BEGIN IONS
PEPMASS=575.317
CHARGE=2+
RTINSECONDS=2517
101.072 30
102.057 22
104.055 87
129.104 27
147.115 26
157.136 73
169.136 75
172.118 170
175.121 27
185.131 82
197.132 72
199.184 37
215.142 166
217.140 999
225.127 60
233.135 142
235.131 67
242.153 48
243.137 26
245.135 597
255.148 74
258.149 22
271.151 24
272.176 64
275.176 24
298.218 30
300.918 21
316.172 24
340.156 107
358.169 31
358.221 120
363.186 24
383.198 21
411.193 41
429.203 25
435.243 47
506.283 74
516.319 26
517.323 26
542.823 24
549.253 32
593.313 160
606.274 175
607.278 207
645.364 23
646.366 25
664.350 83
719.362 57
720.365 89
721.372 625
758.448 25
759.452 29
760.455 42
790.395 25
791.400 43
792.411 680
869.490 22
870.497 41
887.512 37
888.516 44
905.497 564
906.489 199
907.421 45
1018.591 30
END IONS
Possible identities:
- MIIAGASAYPR (0.99)
Modified residues: none
Formula: C51H84N14O14S
Backbone bonds with an ion: 10 of 10
From protein: Serine hydroxymethyltransferase (glyA, A0A1D2KDI9)
Residues the ladder does not order: none
Fragment annotation: [(175.121, "y1"), (272.176, "y2"), (435.243, "y3"), (506.283, "y4"), (593.313, "y5"), (664.350, "y6"), (721.372, "y7"), (792.411, "y8"), (905.497, "y9"), (1018.591, "y10"), (245.135, "b2"), (358.221, "b3"), (255.148, "y2-NH3"), (217.140, "a2"), (157.136, "int(IA-CO)"), (185.131, "int(IA)"), (242.153, "int(IAG)"), (298.218, "int(IIA)"), (104.055, "imm. M")]
Another precursor seems to contribute: EIDALGGEMGR (2+), giving b2 243.137, b3 358.169, y3 363.186, b4 429.203, y5 549.253, y6 606.274, y7 719.362, y8 790.395

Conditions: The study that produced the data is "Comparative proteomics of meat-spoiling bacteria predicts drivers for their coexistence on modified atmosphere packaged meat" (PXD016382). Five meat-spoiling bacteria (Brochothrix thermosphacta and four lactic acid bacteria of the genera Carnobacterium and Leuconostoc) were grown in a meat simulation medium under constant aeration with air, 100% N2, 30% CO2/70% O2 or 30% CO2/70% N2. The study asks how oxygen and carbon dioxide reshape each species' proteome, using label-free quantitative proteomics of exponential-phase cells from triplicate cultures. Sample details: material: bacterial cells; medium: meat simulation medium; time: exponential growth phase. Cleaved with trypsin. Measured on Q Exactive HF-X (HCD).